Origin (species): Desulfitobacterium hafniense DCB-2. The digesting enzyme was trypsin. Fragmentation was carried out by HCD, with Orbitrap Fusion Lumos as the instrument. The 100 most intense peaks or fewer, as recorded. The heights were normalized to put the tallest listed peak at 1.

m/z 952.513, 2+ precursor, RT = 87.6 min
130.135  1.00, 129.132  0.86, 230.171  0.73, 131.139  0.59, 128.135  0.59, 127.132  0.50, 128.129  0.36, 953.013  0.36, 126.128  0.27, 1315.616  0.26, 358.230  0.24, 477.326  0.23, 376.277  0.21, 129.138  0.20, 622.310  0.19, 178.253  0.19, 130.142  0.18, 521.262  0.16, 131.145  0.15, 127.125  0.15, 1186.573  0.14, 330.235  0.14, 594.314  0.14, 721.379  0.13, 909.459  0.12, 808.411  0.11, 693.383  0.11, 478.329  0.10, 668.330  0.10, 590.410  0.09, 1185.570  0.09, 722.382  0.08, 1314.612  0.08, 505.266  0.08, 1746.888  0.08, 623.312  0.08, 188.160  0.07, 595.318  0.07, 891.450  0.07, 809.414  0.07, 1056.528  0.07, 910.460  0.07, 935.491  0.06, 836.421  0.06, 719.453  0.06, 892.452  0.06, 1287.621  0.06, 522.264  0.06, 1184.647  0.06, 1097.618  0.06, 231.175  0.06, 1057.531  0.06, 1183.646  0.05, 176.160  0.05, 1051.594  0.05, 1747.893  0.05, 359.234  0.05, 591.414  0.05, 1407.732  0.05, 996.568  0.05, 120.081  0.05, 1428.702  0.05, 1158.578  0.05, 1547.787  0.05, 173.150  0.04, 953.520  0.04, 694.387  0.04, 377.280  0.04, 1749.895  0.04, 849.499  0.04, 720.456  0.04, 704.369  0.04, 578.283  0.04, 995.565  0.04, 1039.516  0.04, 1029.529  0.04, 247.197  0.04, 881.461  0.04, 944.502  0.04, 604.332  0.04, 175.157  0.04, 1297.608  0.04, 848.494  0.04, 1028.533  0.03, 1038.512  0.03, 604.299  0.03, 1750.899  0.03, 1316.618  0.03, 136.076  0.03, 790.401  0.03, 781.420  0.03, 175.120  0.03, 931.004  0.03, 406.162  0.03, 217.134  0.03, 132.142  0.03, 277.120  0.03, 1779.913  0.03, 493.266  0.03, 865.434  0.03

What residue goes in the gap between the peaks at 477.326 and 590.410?
The residue mass of leucine or isoleucine (L/I) is 113.084, which matches the gap of 113.084.

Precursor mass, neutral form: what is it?
1903.011 Da, the result of (m/z minus 1.00728) times 2.

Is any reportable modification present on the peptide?
Yes. To be listed: a TMT 6/10/11-plex tag on the N-terminus, dioxidation on M2 and a TMT 6/10/11-plex tag on K12.

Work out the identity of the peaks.
376.277 = y1+, 477.326 = y2+, 590.410 = y3+, 719.453 = y4+, 848.494 = y5+, 995.565 = y6+, 1183.646 = y8+, 358.230 = b1+, 521.262 = b2+, 622.310 = b3+, 721.379 = b4+, 808.411 = b5+, 909.459 = b6+, 1056.528 = b7+, 1185.570 = b8+, 1314.612 = b9+, 604.299 = b3-H2O+, 790.401 = b5-H2O+, 891.450 = b6-H2O+, 1038.512 = b7-H2O+, 330.235 = a1+, 493.266 = a2+, 594.314 = a3+, 693.383 = a4+, 881.461 = a6+, 1028.533 = a7+, 277.120 = internal FE, 406.162 = internal FEE, 120.081 = F immonium, 230.171 = cleaved tag, 126.128 = reporter ion, 127.125 = reporter ion, 127.132 = reporter ion, 128.129 = reporter ion, 128.135 = reporter ion, 129.132 = reporter ion, 129.138 = reporter ion, 130.135 = reporter ion, 130.142 = reporter ion, 131.139 = reporter ion, 131.145 = reporter ion, 132.142 = reporter ion isotope, 231.175 = cleaved tag isotope, 359.234 = b1+ isotope, 377.280 = y1+ isotope, 478.329 = y2+ isotope, 522.264 = b2+ isotope, 591.414 = y3+ isotope, 595.318 = a3+ isotope, 623.312 = b3+ isotope, 694.387 = a4+ isotope, 720.456 = y4+ isotope, 722.382 = b4+ isotope, 809.414 = b5+ isotope, 892.452 = b6-H2O+ isotope, 910.460 = b6+ isotope, 996.568 = y6+ isotope, 1029.529 = a7+ isotope, 1039.516 = b7-H2O+ isotope, 1057.531 = b7+ isotope, 1184.647 = y8+ isotope

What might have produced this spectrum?
[+229.1629]-QM[+31.9898]TVSTFEEITK[+229.1629]
How sure: 90%

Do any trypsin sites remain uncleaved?
No site was missed.

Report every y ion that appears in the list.
y1, y2, y3, y4, y5, y6 and y8.

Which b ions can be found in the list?
b1, b2, b3, b4, b5, b6, b7, b8 and b9.